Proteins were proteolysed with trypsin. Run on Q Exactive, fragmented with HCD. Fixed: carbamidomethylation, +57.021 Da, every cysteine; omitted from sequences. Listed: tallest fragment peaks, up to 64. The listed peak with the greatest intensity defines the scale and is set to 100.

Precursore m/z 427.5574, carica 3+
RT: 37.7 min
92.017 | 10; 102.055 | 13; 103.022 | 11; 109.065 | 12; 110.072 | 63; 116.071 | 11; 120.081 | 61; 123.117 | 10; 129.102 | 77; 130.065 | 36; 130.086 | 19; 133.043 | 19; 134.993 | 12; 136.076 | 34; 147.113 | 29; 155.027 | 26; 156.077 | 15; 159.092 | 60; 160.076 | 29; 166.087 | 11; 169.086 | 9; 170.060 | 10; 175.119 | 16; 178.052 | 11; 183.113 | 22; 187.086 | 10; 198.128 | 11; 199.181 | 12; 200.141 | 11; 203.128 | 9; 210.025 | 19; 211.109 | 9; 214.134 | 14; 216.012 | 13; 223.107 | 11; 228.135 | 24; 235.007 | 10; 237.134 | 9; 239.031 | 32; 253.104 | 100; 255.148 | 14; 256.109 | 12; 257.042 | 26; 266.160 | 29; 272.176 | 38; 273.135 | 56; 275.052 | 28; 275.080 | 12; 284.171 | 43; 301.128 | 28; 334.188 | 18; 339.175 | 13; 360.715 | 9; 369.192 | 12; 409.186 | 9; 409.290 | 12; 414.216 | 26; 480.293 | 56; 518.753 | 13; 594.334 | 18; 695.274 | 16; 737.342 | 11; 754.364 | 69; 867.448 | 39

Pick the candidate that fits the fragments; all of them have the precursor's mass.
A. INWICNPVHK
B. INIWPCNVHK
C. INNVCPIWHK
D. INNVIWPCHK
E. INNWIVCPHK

Option A.

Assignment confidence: 0.99
Fragment matches:
- 129.10: y_1-H2O
- 754.36: y_6
- 110.07: Imm-H
- 159.09: Imm-W
- 480.29: y_4
- 284.17: y_2
- 867.45: y_7
- 147.11: y_1
- 266.16: y_2-H2O
- 414.22: b_3
- 228.14: b_2
- 133.04: Imm-C(cam)
- 130.09: y_1-NH3
- 594.33: y_5
- 334.19: int PVH
- 518.75: y_8-NH3²⁺
- 200.14: a_2
- 737.34: y_6-NH3
- 211.11: b_2-NH3